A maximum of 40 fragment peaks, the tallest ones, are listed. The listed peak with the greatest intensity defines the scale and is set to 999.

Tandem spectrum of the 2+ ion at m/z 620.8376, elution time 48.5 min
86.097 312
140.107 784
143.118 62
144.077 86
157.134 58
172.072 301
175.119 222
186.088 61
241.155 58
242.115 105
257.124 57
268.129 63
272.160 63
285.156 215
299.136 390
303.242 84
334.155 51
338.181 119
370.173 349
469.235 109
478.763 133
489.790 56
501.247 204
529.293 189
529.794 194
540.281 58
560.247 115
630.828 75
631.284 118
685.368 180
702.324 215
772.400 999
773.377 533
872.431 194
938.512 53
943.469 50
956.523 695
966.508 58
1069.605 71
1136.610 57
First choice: NGLK(+56.03)SK(+56.03)YYR (confidence 0.90)
Modifications: propionylation on K4 and propionylation on K6
Formula: C57H89N15O16
Intensity explained: 48%
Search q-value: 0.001
From protein: Retinoic acid-induced protein 3 (GPRC5A, Q8NFJ5)
Position in protein: 11-19
Organism: Homo sapiens
Measured neutral mass: 1239.661 Da
Annotated peaks: imm L/I at 86.097, a2 at 144.077, b2 at 172.072, y1 at 175.119, b3-NH3 at 268.129, K(+56.03)S internal at 272.160, b3 at 285.156, y2 at 338.181, y6^2 at 478.763, y3 at 501.247, y4 at 685.368, y5 at 772.400, y6-H2O at 938.512, y6 at 956.523, y7 at 1069.605

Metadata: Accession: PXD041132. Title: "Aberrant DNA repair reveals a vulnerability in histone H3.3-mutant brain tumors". Species sampled: Homo sapiens. Experimental condition: strain: U2OS; material: cells (histone gel bands from total extract). Digest: trypsin. Tandem mass spectra were obtained on Q Exactive HF by means of HCD fragmentation.